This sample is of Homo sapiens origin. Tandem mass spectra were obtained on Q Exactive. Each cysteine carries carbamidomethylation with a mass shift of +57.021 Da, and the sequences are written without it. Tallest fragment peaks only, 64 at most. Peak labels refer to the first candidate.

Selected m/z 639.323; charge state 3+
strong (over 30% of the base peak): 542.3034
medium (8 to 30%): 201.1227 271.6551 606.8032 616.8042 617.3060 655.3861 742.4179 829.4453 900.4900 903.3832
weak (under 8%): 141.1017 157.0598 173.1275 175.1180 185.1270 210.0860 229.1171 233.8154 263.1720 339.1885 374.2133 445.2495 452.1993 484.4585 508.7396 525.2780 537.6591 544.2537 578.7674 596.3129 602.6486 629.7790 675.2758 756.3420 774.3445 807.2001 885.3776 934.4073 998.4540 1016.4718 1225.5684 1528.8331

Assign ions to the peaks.
y1 (175.1180), int(IA) (185.1270), a2 (201.1227), b2 (229.1171), y5 2+ (271.6551), y3 (374.2133), y4 (445.2495), b8 2+ (452.1993), b9 2+ (508.7396), y5-NH3 (525.2780), y5 (542.3034), b10 2+ (544.2537), b11-H2O 2+ (578.7674), y17 3+ (596.3129), y6 (655.3861), y7 (742.4179), b7 (774.3445), y8 (829.4453), b8-H2O (885.3776), y9 (900.4900), b8 (903.3832), b9-H2O (998.4540), b9 (1016.4718)

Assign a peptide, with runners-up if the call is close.
EVCKADAEIASSLPAAQR
Estimated confidence: 0.99
Close rivals: none found